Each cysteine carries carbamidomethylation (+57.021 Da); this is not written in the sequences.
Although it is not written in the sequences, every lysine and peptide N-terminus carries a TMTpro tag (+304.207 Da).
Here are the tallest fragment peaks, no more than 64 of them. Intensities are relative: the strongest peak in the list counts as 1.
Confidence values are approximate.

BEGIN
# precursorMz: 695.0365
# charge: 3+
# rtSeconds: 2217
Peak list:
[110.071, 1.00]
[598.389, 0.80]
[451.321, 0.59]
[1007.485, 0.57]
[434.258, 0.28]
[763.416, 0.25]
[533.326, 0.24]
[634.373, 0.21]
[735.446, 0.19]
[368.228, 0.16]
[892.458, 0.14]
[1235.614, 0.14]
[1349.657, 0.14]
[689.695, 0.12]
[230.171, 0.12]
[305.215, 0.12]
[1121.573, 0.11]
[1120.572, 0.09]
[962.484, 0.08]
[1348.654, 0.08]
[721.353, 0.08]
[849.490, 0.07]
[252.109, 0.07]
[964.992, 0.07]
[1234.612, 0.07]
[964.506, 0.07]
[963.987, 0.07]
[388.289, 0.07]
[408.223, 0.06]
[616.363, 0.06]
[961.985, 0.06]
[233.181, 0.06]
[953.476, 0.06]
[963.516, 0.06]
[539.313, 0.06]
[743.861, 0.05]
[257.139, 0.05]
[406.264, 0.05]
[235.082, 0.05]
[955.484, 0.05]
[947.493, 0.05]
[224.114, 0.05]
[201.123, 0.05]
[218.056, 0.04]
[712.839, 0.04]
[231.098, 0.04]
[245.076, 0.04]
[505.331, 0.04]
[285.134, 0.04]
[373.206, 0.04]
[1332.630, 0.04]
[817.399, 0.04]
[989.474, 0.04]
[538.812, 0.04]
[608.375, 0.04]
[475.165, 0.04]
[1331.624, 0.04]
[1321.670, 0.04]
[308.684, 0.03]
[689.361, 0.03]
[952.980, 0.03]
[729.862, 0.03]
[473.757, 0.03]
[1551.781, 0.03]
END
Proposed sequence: EVTEEDLNNHFK
Estimated confidence: 0.99
Formula: C79[13C]14H145N19[15N]4O30
Theoretical neutral mass: 2082.0879 Da
Precursor mass error: -0.1 ppm
Bonds covered: 11 of 11
From protein: 3-hydroxyisobutyryl-CoA hydrolase, mitochondrial (HIBCH, Q6NVY1)
Protein positions: 366-377
Organism: Homo sapiens
Precursor neutral mass: 2082.088 Da
Order taken from the database: none
Assignments:
110.07	Imm-H
201.12	internal VT
224.11	internal NH-CO
231.10	internal TE
245.08	internal ED
252.11	internal NH
257.14	internal HF-CO
285.13	internal HF
305.22	cleaved tag
368.23	y3^2
406.26	a1
434.26	b1
451.32	y1
473.76	y5-NH3^2
475.17	internal TEED
505.33	a2
533.33	b2
538.81	y6^2
598.39	y2
616.36	b3-H2O
634.37	b3
689.36	prec-NH3^3
735.45	y3
763.42	b4
849.49	y4
892.46	b5
989.47	b6-H2O
1007.49	b6
1120.57	b7
1121.57	b7+i
1234.61	b8
1331.62	b9-NH3
1332.63	b9-NH3+i
1348.65	b9

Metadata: The sample derives from Homo sapiens. Protein cleavage by trypsin. Fragmentation type: HCD.